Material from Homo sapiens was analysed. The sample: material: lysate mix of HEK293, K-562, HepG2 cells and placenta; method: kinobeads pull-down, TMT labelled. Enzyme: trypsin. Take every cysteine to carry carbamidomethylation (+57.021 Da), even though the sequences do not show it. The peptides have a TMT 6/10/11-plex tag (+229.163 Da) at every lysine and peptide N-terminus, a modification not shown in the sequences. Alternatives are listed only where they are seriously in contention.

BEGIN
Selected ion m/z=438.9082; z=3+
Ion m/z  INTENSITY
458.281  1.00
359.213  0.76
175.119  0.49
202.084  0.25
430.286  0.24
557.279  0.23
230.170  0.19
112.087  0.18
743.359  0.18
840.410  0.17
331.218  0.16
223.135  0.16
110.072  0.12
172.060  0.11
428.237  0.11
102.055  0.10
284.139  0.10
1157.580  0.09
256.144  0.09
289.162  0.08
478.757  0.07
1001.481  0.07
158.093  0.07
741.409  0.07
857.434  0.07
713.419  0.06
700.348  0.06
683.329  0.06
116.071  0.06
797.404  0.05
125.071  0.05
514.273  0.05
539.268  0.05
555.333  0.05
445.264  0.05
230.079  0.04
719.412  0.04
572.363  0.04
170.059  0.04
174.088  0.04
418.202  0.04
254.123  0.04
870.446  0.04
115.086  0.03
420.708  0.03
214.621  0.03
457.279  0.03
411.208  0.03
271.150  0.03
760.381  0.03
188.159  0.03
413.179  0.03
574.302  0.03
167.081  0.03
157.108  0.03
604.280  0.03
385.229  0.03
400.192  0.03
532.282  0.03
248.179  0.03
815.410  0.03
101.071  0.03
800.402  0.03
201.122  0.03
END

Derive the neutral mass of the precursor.
That works out to 1313.703 Da: (m/z − 1.00728) × 3.

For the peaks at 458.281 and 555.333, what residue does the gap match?
The observed gap, 97.052, agrees with the residue mass of proline (P), 97.053.

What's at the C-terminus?
Arginine (R).

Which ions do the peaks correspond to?
b2 458.281, b1 359.213, y1 175.119, a2 430.286, y4-NH3 557.279, whole tag 230.170, imm. R-NH3 112.087, y5-NH3 743.359, y6-NH3 840.410, y2 331.218, y3^2 223.135, y3-NH3 428.237, imm. E 102.055, internal PW 284.139, internal PW-CO 256.144, y7^2 478.757, y1-NH3 158.093, b4 741.409, y6 857.434, a4 713.419, internal PWENR 683.329, b3 555.333, y3 445.264, b5 870.446, y6-NH3^2 420.708, y3-NH3^2 214.621, internal NR 271.150, y5 760.381, internal PWE 413.179, y4 574.302, y1-H2O 157.108, internal ENR 400.192

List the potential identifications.
EVPWENRR
How sure: 99%

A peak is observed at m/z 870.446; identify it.
Peak m/z 870.446 -> b5: the first 5 residues (EVPWE), charge 1+.